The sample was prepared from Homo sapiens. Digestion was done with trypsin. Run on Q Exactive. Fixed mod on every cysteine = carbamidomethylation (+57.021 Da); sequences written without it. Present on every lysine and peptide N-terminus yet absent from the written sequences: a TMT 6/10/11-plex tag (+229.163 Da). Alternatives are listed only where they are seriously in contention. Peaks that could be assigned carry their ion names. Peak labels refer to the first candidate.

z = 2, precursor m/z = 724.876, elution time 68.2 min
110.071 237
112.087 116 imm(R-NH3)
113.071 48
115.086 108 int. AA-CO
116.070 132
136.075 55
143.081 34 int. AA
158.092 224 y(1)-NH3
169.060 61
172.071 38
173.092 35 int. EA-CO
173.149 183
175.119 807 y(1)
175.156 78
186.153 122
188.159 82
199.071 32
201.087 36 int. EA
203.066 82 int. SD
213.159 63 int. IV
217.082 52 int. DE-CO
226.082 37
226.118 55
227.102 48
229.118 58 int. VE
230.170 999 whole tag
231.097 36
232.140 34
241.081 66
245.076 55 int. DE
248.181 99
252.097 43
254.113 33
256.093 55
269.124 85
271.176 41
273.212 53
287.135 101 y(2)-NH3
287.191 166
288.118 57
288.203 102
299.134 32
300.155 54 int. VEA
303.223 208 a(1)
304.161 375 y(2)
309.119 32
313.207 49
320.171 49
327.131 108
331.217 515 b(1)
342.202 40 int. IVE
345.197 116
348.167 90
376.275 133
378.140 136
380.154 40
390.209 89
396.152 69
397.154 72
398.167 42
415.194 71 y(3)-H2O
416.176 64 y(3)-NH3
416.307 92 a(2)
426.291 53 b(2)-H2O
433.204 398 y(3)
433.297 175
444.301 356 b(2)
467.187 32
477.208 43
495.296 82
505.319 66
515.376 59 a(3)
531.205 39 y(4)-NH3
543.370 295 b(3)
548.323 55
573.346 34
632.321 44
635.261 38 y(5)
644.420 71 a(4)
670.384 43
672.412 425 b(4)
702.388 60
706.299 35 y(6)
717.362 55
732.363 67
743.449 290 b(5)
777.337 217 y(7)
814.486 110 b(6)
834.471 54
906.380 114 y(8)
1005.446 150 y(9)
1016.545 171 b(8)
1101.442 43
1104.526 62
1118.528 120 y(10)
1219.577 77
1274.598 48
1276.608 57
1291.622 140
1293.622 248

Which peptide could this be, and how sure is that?
TIVEAASDEER
Confidence in the match: confident
Runners-up: nothing close

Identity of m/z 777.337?
The peak at m/z 777.337 comes from y(7), that is, the last 7 residues (AASDEER), charge 1+.